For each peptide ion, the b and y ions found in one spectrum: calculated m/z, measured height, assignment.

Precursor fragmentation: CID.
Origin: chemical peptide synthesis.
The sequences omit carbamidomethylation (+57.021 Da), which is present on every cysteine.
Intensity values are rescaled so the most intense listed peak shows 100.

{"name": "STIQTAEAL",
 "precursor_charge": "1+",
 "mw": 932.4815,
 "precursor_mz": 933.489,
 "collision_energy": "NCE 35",
 "mz": [302.171, 430.230, 504.266, 531.277, 602.314, 632.325, 731.357, 745.409, 802.394],
 "RelativeIntensity": [2, 6, 9, 8, 22, 9, 49, 4, 100],
 "ion": ["b(3)", "b(4)", "y(5)", "b(5)", "b(6)", "y(6)", "b(7)", "y(7)", "b(8)"]}

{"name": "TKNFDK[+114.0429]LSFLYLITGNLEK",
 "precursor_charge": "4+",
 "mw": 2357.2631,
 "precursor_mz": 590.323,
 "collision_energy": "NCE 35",
 "mz": [276.155, 331.179, 344.193, 387.721, 389.239, 424.717, 436.903, 444.263, 481.259, 491.261, 503.282, 524.775, 525.795, 528.952, 560.304, 566.647, 598.309, 600.329, 606.288, 619.337, 623.344, 654.851, 655.871, 657.351, 661.352, 672.366, 695.046, 699.387, 710.381, 736.383, 738.060, 753.079, 755.929, 774.436, 792.925, 848.426, 849.467, 887.520, 961.510, 985.523],
 "RelativeIntensity": [3, 8, 2, 25, 4, 1, 1, 13, 7, 20, 8, 5, 4, 88, 89, 61, 6, 98, 1, 2, 3, 31, 23, 2, 100, 3, 11, 9, 2, 95, 19, 3, 11, 40, 91, 1, 19, 6, 2, 4],
 "ion": ["y(2)", "y(6)(2+)", "b(3)", "y(7)(2+)", "y(3)", "b(6)(2+)", "b(10)(3+)", "y(8)(2+)", "b(7)(2+)", "b(4)", "y(4)", "b(8)(2+)", "y(9)(2+)", "b(12)(3+)", "y(5)", "b(13)(3+)", "b(9)(2+)", "b(14)(3+)", "b(5)", "b(15)(3+)", "y(15)(3+)", "b(10)(2+)", "y(11)(2+)", "b(16)(3+)", "y(6)", "y(16)(3+)", "b(17)(3+)", "y(12)(2+)", "y(17)(3+)", "b(11)(2+)", "b(18)(3+)", "y(18)(3+)", "y(13)(2+)", "y(7)", "b(12)(2+)", "b(6)", "b(13)(2+)", "y(8)", "b(7)", "b(16)(2+)"]}

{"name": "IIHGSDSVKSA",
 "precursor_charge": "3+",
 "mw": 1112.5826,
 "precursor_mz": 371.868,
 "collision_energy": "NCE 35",
 "mz": [177.087, 182.621, 202.629, 211.132, 227.175, 246.145, 254.648, 303.658, 305.182, 312.161, 347.174, 355.677, 364.234, 404.250, 405.211, 444.215, 469.259, 491.282, 500.757, 508.288, 512.775, 606.309, 623.315, 693.341, 710.347, 750.363, 809.415],
 "RelativeIntensity": [7, 2, 6, 1, 5, 19, 5, 16, 55, 60, 12, 17, 6, 51, 9, 30, 31, 59, 100, 14, 14, 10, 16, 3, 10, 2, 5],
 "ion": ["y(2)", "b(3)(2+)", "y(4)(2+)", "b(4)(2+)", "b(2)", "y(5)(2+)", "b(5)(2+)", "y(6)(2+)", "y(3)", "b(6)(2+)", "y(7)(2+)", "b(7)(2+)", "b(3)", "y(4)", "b(8)(2+)", "y(9)(2+)", "b(9)(2+)", "y(5)", "y(10)(2+)", "b(5)", "b(10)(2+)", "y(6)", "b(6)", "y(7)", "b(7)", "y(8)", "b(8)"]}

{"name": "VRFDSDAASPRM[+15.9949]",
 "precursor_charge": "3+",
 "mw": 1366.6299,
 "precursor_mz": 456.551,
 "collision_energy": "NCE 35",
 "mz": [396.188, 419.207, 431.706, 475.222, 506.239, 577.276, 720.331, 791.368],
 "RelativeIntensity": [40, 60, 100, 40, 100, 20, 20, 20],
 "ion": ["b(7)(2+)", "y(3)", "b(8)(2+)", "b(9)(2+)", "y(4)", "y(5)", "b(6)", "b(7)"]}

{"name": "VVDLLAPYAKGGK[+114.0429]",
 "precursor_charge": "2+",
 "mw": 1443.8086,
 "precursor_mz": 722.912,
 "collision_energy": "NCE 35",
 "mz": [261.156, 314.171, 369.201, 375.199, 417.727, 427.255, 453.246, 503.294, 540.339, 566.330, 574.331, 592.837, 611.376, 623.843, 673.377, 737.394, 834.447, 871.492, 905.484, 942.529, 1018.568, 1070.625, 1184.667, 1246.679],
 "RelativeIntensity": [2, 6, 1, 4, 1, 7, 3, 4, 12, 6, 12, 2, 23, 4, 1, 2, 100, 2, 50, 2, 9, 3, 3, 1],
 "ion": ["y(1)", "b(3)", "y(6)(2+)", "y(3)", "y(7)(2+)", "b(4)", "y(8)(2+)", "y(4)", "b(5)", "y(10)(2+)", "y(5)", "b(12)(2+)", "b(6)", "y(11)(2+)", "y(12)(2+)", "y(6)", "y(7)", "b(8)", "y(8)", "b(9)", "y(9)", "b(10)", "b(12)", "y(11)"]}